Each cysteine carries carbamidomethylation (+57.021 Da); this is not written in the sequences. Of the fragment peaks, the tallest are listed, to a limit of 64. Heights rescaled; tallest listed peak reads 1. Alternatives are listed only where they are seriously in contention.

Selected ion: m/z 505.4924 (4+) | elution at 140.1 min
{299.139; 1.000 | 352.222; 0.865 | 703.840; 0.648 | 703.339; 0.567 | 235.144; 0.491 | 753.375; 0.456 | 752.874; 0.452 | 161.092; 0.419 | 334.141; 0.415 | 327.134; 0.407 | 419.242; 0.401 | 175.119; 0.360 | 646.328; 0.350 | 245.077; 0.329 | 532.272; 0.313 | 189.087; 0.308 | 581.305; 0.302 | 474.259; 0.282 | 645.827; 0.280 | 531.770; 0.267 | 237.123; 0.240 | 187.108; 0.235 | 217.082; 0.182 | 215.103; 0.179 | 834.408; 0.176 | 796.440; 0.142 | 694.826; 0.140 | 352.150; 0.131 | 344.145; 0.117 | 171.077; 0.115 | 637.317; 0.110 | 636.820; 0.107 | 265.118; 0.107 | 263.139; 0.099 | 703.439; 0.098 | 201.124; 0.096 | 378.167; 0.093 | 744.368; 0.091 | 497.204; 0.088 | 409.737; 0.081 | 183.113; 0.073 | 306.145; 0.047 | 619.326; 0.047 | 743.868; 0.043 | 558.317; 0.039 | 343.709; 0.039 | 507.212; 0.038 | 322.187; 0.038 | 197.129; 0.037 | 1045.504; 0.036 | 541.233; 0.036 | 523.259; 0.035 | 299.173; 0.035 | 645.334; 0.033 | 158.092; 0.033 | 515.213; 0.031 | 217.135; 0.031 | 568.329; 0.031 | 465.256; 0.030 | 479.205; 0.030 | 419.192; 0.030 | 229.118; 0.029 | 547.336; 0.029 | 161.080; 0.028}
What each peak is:
y1	175.119
y2	322.187
y3	419.242
y5	703.439
y5++	352.222
y6++	409.737
y7++	474.259
y8++	531.770
y9++	581.305
y10++	645.827
y11++	703.339
y12++	752.874
y13++	834.408
b2	189.087
b3	352.150
b4	515.213
y1-NH3	158.092
y4-NH3	558.317
y5-NH3++	343.709
y7-H2O++	465.256
y8-NH3	1045.504
y8-NH3++	523.259
y10-H2O++	636.820
y10-NH3++	637.317
y11-NH3++	694.826
y12-H2O++	743.868
y12-NH3++	744.368
b2-H2O	171.077
b3-H2O	334.141
b4-H2O	497.204
a2	161.092
internal VD-CO	187.108
internal EV-CO	201.124
internal VD	215.103
internal DE-CO	217.082
internal EV	229.118
internal YV-CO	235.144
internal TY-CO	237.123
internal DE	245.077
internal YV	263.139
internal TY	265.118
internal YY-CO	299.139
internal YY	327.134
internal VDE	344.145
internal YVD	378.167
internal YVDE	507.212
internal YYVD	541.233
y8++ 13C	532.272
y10++ 13C	646.328
y11++ 13C	703.840
y12++ 13C	753.375
Match: STYYVDEVDEDKRPFR 99%
Mods: none
Molecular formula: C89H131N23O31
Theoretical neutral mass: 2017.9381 Da
Error: +1.2 ppm
Matched intensity: 95%
Cleavages seen: 13 of 15
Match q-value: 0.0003
Precursor neutral mass: 2017.940 Da
Order not shown by the fragments: S1-T2, K12-R13

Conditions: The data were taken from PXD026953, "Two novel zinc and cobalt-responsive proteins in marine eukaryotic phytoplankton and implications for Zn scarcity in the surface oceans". Log-phase biomass pooled from duplicate cultures; SDS/HEPES lysis, DTT/iodoacetamide, magnetic bead (SP3-like) cleanup, overnight trypsin digestion; reverse-phase LC-MS/MS on a Q Exactive, technical triplicate injections, spectral counting. Sample conditions: organism: Thalassiosira pseudonana; strain: CCMP1335; material: whole cells; treatment: cobalt added (no zinc); time: log phase; medium: EDTA-buffered trace metal seawater medium. The proteins had been digested by trypsin. Instrument of acquisition: Q Exactive.